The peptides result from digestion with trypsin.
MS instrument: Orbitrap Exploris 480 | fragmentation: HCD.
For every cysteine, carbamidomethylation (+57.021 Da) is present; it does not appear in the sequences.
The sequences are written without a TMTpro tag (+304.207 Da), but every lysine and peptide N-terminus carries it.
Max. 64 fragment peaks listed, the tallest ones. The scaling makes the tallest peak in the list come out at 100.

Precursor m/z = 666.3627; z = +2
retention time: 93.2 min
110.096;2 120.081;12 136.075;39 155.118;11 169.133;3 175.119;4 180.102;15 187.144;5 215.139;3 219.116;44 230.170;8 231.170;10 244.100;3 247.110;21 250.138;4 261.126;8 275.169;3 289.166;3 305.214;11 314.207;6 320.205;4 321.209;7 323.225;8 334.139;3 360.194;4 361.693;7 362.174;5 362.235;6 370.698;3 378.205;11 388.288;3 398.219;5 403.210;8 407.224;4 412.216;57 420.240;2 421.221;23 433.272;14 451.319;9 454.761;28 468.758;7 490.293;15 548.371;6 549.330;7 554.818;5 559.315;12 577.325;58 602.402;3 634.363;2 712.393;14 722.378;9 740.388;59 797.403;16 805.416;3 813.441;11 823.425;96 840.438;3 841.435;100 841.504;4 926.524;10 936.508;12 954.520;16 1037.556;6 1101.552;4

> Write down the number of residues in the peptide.
It contains 10 residues.

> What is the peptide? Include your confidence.
GAGSYTIM[+15.9949]VL
Certainty: high
Runners-up: none

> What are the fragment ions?
mz,ion
841.435,b6
823.425,b6-H2O
740.388,b5
577.325,b4
219.116,internal M[+15.9949]V-CO
136.075,immonium Y
247.110,internal M[+15.9949]V
954.520,b7
490.293,b3
433.272,b2
712.393,a5
559.315,b4-H2O
936.508,b7-H2O
305.214,intact tag
378.205,y3
813.441,a6
231.170,y2
926.524,a7
722.378,b5-H2O
261.126,internal IM[+15.9949]
549.330,a4
362.235,b1
1037.556,b8-CH4SO
314.207,y3-CH4SO
187.144,internal TI-CO
362.174,internal TIM[+15.9949]
1101.552,b8
360.194,y3-H2O
215.139,internal TI
634.363,prec-CH4SO^2